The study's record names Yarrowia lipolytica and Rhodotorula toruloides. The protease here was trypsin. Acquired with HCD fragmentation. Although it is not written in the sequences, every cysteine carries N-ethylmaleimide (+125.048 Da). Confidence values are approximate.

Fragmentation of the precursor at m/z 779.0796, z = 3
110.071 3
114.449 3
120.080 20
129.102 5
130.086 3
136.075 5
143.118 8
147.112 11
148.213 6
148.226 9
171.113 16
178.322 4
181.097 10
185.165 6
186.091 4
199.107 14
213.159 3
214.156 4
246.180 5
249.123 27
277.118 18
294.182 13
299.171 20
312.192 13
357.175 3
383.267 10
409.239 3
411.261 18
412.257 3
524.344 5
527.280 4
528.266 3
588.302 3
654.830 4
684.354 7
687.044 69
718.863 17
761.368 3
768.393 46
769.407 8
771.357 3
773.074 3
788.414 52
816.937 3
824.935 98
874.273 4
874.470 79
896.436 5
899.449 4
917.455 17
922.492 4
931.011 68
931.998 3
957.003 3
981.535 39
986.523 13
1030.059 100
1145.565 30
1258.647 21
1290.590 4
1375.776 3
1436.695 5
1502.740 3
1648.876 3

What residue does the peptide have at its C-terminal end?
Residue: lysine (K).

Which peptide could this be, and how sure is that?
{"FEPTLVIVQQGARPDSSTYVK": "secure"}

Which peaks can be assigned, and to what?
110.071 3 n/a
114.449 3 n/a
120.080 20 Imm-F
129.102 5 y1-H2O
130.086 3 y1-NH3
136.075 5 Imm-Y
143.118 8 n/a
147.112 11 y1
148.213 6 n/a
148.226 9 n/a
171.113 16 int PT-CO
178.322 4 n/a
181.097 10 int PT-H2O
185.165 6 int LV-CO
186.091 4 n/a
199.107 14 int PT
213.159 3 int LV
214.156 4 n/a
246.180 5 y2
249.123 27 a2
277.118 18 b2
294.182 13 int PTL-H2O
299.171 20 n/a
312.192 13 int PTL
357.175 3 n/a
383.267 10 n/a
409.239 3 y3
411.261 18 int PTLV
412.257 3 n/a
524.344 5 int PTLVI
527.280 4 n/a
528.266 3 n/a
588.302 3 b5
654.830 4 y12++
684.354 7 y6
687.044 69 y19+++
718.863 17 y13++
761.368 3 n/a
768.393 46 y14++
769.407 8 n/a
771.357 3 n/a
773.074 3 prec-H2O+++
788.414 52 n/a
816.937 3 n/a
824.935 98 y15++
874.273 4 n/a
874.470 79 y16++
896.436 5 y8
899.449 4 n/a
917.455 17 n/a
922.492 4 y17-NH3++
931.011 68 y17++
931.998 3 n/a
957.003 3 n/a
981.535 39 y18++
986.523 13 n/a
1030.059 100 y19++
1145.565 30 n/a
1258.647 21 n/a
1290.590 4 n/a
1375.776 3 n/a
1436.695 5 n/a
1502.740 3 n/a
1648.876 3 y15